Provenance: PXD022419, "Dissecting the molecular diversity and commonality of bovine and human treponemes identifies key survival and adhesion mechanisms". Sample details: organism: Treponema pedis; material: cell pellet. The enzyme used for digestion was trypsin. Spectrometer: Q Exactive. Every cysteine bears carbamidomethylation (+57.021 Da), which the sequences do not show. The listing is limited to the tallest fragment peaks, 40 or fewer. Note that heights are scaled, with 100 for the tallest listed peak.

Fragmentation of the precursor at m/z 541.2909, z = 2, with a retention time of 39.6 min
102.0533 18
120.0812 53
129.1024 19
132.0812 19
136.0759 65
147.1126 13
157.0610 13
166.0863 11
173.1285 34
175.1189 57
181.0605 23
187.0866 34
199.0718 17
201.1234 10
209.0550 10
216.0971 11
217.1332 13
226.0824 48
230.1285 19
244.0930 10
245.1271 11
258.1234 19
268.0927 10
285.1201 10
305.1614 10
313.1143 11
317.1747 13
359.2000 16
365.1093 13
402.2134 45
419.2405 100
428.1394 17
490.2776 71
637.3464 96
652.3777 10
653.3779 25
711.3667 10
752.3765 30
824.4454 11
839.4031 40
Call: AWLYNTSVK
Estimated confidence: fairly high, 90%
Also possible: n/a
PTMs: none | Precursor error: +6.3 ppm | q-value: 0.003 | Source protein: Bifunctional purine biosynthesis protein PurH (purH, S5ZNV0) | Measured neutral mass: 1080.567 Da | Order not shown by the fragments: A1-W2, Y4-V8
Explained peaks:
129.1024  y(1)-H2O
136.0759  immonium Y
147.1126  y(1)
230.1285  a(2)
258.1234  b(2)
711.3667  y(6)
824.4454  y(7)